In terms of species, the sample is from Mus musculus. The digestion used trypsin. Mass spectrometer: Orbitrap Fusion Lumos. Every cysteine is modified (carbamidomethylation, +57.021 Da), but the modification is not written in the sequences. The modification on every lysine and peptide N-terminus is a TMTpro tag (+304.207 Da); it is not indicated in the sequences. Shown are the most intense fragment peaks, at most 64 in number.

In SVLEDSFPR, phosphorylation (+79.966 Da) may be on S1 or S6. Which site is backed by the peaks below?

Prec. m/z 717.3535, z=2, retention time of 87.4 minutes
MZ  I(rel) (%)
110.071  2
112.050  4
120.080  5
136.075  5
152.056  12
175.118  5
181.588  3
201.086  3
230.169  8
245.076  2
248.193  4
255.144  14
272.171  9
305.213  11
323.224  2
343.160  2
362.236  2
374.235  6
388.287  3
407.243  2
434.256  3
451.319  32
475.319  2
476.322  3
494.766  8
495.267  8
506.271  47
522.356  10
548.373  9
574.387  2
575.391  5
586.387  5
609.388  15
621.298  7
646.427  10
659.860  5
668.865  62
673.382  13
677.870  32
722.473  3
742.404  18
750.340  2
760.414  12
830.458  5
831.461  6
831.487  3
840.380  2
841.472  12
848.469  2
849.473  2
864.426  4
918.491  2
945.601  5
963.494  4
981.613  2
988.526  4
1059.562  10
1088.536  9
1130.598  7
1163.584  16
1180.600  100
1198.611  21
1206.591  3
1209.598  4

Placement on S1 fits y4 at 506.271, y5 at 621.298 and y6 at 750.340; placement on S6 does not. The site turns out to be S1: S[Phospho]VLEDSFPR.

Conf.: 99%
Explained peaks: y4 at 506.271 | y2-NH3 at 255.144 | tag ion at 305.213 | y2 at 272.171 | y5 at 621.298 | y1 at 175.118 | b3-H3PO4 at 586.387 | b5-H3PO4 at 830.458 | Imm-F at 120.080 | y6 at 750.340